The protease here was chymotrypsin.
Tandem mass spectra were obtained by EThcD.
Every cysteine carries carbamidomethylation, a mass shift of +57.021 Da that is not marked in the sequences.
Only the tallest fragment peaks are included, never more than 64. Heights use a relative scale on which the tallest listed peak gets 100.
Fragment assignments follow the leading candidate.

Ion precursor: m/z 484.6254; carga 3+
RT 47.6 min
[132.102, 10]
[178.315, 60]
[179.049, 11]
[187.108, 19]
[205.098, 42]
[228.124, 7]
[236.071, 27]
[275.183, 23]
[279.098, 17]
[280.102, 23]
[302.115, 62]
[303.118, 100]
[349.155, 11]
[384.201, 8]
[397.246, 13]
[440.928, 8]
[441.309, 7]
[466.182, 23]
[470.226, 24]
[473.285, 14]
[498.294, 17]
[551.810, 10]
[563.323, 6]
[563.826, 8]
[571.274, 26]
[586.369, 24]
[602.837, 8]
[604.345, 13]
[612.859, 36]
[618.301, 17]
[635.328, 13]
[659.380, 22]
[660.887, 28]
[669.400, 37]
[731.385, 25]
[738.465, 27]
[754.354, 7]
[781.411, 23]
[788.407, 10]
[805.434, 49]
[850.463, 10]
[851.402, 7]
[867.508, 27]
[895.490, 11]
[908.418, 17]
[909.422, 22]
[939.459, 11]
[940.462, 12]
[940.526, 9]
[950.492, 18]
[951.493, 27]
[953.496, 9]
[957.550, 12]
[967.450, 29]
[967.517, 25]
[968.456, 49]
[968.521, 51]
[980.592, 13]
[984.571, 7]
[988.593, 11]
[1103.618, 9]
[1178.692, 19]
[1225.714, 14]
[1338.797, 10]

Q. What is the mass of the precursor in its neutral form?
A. From (m/z − 1.00728) × 3 we get 1450.854 Da.

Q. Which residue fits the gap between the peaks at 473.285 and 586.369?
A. The gap comes to 113.084. The residue that fits is leucine or isoleucine (L/I), residue mass 113.084.

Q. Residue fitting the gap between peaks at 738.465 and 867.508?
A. Measured gap 129.043 versus residue mass 129.043: a match to glutamate (E).

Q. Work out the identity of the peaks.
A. y1+ = 132.10, c2+ = 275.18, y4+ = 441.31, c4+ = 473.29, c10++ = 563.32, c10++ isotope = 563.83, c5+ = 586.37, b11++ = 604.35, c11++ = 612.86, b12++ = 660.89, c12++ = 669.40, z7+ = 738.47, z8+ = 867.51, b8+ = 940.53, c8+ = 957.55, z9+ = 980.59, z11+ = 1178.69

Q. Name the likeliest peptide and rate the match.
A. RTTPLEKNAPVLL
Estimated probability: 99%

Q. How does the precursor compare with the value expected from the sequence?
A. m/z calculated: 484.6242. Resulting error: +2.5 ppm.